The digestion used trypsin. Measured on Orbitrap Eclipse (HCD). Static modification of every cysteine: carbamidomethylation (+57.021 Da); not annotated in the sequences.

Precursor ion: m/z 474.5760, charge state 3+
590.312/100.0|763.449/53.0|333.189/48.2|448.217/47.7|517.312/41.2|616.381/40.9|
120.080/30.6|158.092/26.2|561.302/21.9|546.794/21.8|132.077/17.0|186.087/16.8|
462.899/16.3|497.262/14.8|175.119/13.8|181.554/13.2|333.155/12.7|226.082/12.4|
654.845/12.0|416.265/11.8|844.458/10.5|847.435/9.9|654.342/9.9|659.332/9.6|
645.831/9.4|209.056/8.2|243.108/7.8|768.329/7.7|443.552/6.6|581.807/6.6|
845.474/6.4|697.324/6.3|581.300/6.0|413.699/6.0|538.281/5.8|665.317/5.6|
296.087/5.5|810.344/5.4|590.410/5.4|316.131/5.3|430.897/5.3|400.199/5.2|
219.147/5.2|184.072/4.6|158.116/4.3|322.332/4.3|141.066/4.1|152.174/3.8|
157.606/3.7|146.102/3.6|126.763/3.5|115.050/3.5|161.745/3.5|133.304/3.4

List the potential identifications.
NQSVREFLDGTR (confidence 0.99)

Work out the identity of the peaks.
120.080 Imm-F | 158.092 y1-NH3 | 175.119 y1 | 226.082 b2-NH3 | 243.108 b2 | 333.189 y3 | 448.217 y4 | 497.262 y8(2+) | 538.281 y9-NH3(2+) | 546.794 y9(2+) | 561.302 y5 | 581.300 y10-H2O(2+) | 581.807 y10-H2O(2+) iso1 | 590.312 y10(2+) | 645.831 y11-NH3(2+) | 654.342 y11(2+) | 654.845 y11(2+) iso1 | 697.324 b6-NH3
Further peaks fit a co-eluting peptide: NAFVTGIAR (2+), giving 186.087 b2 | 333.155 b3 | 416.265 y4 | 517.312 y5 | 616.381 y6 | 763.449 y7